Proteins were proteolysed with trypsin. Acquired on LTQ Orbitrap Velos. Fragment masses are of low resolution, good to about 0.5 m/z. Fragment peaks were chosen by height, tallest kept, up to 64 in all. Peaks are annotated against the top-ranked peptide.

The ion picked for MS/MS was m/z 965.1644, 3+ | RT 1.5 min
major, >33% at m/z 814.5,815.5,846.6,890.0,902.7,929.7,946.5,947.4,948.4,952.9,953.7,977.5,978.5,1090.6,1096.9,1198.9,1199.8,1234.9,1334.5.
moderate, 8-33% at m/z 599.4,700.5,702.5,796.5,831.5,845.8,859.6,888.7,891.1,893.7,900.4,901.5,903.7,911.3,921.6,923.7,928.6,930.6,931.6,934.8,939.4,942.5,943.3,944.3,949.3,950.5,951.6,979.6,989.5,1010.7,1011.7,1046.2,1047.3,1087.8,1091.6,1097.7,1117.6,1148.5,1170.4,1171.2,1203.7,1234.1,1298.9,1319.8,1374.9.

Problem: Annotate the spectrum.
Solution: 599.4 y(5), 700.5 y(6), 814.5 y(7), 977.5 y(8), 1090.6 y(9), 1203.7 y(10), 952.9 y(16)++, 1010.7 y(17)++, 1046.2 y(18)++, 1096.9 y(19)++, 1170.4 y(20)++, 1198.9 y(21)++, 1234.1 y(22)++, 1298.9 y(23)++, 1334.5 y(24)++, 890.0 y(24)+++, 702.5 b(7), 989.5 b(10), 1117.6 b(11), 902.7 b(17)++, 1148.5 b(21)++, 796.5 y(7)-H2O, 893.7 b(17)-H2O++, 815.5 y(7) isotope, 978.5 y(8) isotope, 1091.6 y(9) isotope

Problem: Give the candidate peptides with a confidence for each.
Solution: LLAEAGFTADKPLTFDLLYNTSDLHK
Confidence: very high, 99%